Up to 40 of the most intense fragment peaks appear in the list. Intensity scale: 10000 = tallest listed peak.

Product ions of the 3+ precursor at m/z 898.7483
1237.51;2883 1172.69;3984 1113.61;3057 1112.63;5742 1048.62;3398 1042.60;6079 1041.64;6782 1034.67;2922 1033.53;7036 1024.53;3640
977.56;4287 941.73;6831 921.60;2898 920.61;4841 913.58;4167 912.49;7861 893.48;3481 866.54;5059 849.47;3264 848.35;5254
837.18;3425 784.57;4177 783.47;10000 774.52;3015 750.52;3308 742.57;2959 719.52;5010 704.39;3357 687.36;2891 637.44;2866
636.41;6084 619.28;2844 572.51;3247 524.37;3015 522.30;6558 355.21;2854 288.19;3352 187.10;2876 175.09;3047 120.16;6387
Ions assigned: y6 (783.47) | y7 (912.49) | b9 (1033.53) | y8 (1041.64) | y4 (522.30) | F immonium (120.16) | y5 (636.41) | y9 (1112.63) | b8 (920.61) | y6 M+1 (784.57) | y7 M+1 (913.58) | b6 (704.39) | y2 (288.19) | y9 M+1 (1113.61) | y1 (175.09) | b5-NH3 (524.37) | b9 M+1 (1034.67) | b8 M+1 (921.60) | b6-NH3 (687.36) | b11 (1237.51) | y5 M+1 (637.44) | b3 (355.21) | b11²⁺ or y5-NH3 (619.28)
Interpretation: QLLGEYSEIFGESEAEEFNSM[Oxidation]LR 0.99
Elemental formula: C117H176N28O43S; Calculated monoisotopic mass: 2693.2167 Da; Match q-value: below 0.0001; Stretches of unproven order: Q1-L3, G4-Y6, S7-E8, F10-G11, E12-E14, S20-M21

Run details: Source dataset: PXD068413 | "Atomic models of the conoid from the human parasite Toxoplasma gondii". Biological source: Toxoplasma gondii. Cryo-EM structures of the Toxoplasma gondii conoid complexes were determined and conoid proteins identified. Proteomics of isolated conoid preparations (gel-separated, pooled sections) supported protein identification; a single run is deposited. Proteins were subjected to digestion with trypsin. The instrument in this experiment was Orbitrap Eclipse. Fragment masses are of low resolution, good to about 0.5 m/z.